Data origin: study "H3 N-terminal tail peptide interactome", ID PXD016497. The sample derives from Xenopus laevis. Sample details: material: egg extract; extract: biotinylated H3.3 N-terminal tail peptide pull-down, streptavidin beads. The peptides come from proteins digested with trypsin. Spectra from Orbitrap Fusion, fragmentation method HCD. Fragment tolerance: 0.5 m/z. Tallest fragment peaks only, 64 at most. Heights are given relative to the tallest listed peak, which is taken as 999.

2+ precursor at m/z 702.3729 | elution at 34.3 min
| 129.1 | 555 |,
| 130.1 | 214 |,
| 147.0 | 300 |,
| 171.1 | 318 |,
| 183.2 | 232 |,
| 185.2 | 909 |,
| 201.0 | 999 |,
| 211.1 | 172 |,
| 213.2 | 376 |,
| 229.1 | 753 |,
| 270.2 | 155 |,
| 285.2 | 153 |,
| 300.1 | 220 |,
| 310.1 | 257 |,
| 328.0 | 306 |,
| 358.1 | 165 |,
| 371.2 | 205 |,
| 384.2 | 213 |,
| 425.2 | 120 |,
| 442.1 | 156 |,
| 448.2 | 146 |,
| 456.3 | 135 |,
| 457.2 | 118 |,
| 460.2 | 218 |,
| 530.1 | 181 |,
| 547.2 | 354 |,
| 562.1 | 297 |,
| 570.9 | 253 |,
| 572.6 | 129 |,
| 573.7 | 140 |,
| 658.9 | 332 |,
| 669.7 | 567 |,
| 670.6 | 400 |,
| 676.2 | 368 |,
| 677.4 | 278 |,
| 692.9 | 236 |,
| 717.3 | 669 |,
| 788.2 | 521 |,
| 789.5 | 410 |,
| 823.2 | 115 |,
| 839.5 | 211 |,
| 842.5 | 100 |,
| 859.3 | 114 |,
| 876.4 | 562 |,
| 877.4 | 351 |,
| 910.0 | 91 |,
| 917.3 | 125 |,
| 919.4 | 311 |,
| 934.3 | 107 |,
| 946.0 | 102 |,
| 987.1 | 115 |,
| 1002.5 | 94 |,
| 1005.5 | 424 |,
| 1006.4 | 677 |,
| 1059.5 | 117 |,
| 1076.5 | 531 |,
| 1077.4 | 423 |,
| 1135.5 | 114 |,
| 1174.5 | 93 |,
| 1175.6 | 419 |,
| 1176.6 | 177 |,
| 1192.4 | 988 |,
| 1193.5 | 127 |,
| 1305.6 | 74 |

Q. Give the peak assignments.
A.
y1-H2O: 129.1
y1: 147.0
a2: 201.0
b2-H2O: 211.1
b2: 229.1
a3: 300.1
b3-H2O: 310.1
b3: 328.0
a4: 371.2
y4: 448.2
y5: 562.1
y6: 676.2
y7: 789.5
y8-NH3: 859.3
y8: 876.4
y8 M+1: 877.4
y9: 1005.5
y10-NH3: 1059.5
y10: 1076.5
y10 M+1: 1077.4
y11: 1175.6
y11 M+1: 1176.6

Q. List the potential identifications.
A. EVVAESLNNTSIK [0.99]

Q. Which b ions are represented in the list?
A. b2 and b3.

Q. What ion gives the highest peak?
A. m/z 201.0 is labelled a2, which refers to the first 2 residues (EV), charge 1+, minus CO.

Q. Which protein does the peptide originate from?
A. Replication factor C subunit 1 (rfc1.L, A0A974DXM6), residues 682 to 694.

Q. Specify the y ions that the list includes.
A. y1, y4, y5, y6, y7, y8, y9, y10 and y11.